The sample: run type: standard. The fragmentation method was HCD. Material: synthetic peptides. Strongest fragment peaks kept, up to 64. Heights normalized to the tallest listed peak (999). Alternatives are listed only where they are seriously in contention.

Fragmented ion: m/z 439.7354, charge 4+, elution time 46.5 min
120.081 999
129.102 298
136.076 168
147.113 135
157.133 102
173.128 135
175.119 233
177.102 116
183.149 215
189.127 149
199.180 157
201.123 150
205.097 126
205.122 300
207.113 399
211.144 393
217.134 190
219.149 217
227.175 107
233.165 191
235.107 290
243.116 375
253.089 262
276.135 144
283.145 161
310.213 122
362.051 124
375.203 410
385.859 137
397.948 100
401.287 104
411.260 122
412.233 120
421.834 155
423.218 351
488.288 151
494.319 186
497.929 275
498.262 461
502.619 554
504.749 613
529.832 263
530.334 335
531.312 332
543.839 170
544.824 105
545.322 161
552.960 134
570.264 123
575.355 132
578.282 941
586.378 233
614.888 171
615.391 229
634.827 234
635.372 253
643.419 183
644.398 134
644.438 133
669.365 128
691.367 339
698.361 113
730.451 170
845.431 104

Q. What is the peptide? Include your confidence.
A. VFQLIFYFKEHER (99%)

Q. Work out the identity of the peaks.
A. 120.081 is imm F, 136.076 is imm Y, 175.119 is y1, 219.149 is a2, 375.203 is b3, 385.859 is y8 3+, 423.218 is y6 2+, 488.288 is b4, 504.749 is y7 2+, 552.960 is y12 3+, 570.264 is y4, 578.282 is y8 2+, 634.827 is y9 2+, 691.367 is y10 2+, 698.361 is y5, 845.431 is y6

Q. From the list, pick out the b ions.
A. b3 and b4.

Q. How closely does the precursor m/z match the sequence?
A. That is an error of -1.1 ppm, since the calculated m/z is 439.7359.

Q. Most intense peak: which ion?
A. Assignment for m/z 120.081: imm F, i.e. the immonium ion of phenylalanine.